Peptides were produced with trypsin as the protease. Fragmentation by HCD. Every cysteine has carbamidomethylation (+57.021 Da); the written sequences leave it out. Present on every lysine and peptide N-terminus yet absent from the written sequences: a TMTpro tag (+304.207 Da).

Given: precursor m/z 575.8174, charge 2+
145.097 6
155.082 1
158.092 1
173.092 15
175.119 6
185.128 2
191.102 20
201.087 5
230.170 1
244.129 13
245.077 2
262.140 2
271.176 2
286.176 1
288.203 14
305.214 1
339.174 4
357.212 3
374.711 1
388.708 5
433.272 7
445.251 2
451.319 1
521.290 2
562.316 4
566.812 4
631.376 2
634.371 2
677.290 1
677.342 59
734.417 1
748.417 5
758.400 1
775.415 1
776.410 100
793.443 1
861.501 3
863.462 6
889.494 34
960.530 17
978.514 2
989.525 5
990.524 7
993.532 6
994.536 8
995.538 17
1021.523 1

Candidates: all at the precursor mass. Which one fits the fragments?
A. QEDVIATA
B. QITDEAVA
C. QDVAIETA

Choose A, QEDVIATA. Match counts for b and y ions: 8 for A, 1 for B and 3 for C.

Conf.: 0.99
Fragment matches: y2 at 191.102 | y3 at 262.140 | b1 at 433.272 | b2 at 562.316 | b3 at 677.342 | b4 at 776.410 | b5 at 889.494 | b6 at 960.530 | y2-H2O at 173.092 | y3-H2O at 244.129 | y4-H2O at 357.212 | b4-H2O at 758.400 | a4 at 748.417 | a5 at 861.501 | parent-H2O^2 at 566.812 | int(IA) at 185.128 | int(ED) at 245.077 | int(IAT) at 286.176 | tag ion at 305.214